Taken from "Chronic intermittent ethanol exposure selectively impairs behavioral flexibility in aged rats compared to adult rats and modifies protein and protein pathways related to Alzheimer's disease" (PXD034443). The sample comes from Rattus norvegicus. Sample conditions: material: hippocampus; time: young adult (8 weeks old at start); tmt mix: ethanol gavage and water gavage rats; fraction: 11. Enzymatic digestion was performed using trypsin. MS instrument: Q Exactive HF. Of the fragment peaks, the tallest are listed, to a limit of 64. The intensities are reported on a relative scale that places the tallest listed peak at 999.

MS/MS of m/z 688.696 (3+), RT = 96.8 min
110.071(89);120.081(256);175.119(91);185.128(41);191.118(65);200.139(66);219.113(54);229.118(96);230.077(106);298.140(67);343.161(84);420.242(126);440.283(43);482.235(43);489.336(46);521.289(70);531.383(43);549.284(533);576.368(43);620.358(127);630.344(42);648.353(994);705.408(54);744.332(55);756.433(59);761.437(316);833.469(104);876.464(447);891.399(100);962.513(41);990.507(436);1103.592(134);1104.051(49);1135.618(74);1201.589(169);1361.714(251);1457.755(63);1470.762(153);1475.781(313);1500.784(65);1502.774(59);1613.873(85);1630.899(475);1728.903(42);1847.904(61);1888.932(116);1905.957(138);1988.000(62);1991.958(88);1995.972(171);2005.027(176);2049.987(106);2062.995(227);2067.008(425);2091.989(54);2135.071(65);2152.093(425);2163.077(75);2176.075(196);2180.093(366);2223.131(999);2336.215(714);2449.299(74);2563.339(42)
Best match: (+304.21)-ALSEQINIFFDYSGR (good, 90%)
Modifications: a TMTpro tag on the N-terminus; Elemental formula: C88[13C]7H143N21[15N]2O28; Theoretical neutral mass: 2063.0648 Da; Cleavages seen: 8 of 14; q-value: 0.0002; Organism: Rattus norvegicus; Neutral mass: 2063.066 Da
Identified fragments:
m/z 175.119: y1
m/z 482.235: y4
m/z 744.332: y6
m/z 891.399: y7
m/z 489.336: b2
m/z 576.368: b3
m/z 705.408: b4
m/z 833.469: b5
m/z 120.081: imm F